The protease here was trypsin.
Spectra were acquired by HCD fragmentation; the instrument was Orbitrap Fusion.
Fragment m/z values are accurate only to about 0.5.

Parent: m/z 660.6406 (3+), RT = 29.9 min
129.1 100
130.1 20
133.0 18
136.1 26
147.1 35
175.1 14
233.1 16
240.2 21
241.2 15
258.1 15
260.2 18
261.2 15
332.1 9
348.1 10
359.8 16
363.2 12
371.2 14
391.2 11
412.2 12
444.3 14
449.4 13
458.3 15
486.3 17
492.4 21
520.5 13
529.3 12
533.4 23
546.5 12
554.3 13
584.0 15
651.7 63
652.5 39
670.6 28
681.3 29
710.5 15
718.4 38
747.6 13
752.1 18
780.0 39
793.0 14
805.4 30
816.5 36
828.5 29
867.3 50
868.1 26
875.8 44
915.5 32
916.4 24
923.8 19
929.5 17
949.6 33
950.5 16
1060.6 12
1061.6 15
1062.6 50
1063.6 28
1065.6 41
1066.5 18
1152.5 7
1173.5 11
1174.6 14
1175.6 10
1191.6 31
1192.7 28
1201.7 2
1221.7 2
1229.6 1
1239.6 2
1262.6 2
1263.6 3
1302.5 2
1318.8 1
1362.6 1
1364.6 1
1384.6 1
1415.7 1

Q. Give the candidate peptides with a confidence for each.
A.
  RAPSPDGFSPYSPEETSR	99%

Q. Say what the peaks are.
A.
ion	m/z
a1	129.1
y9	1065.6
y6	718.4
b9	915.5
y7	805.4
b8 or y15++	828.5
b7	681.3
imm Y	136.1
y9++	533.4
y4	492.4
y9 M+1	1066.5
y6++	359.8
b9++	458.3
y1	175.1
b9-H2O++	449.4
b4	412.2
y3	363.2
y10	1152.5
b12	1262.6

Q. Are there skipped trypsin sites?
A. Yes, 1: after R1.

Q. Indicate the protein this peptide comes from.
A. Mitogen-activated protein kinase kinase kinase 1 (Map3k1, P53349), residues 284 to 301.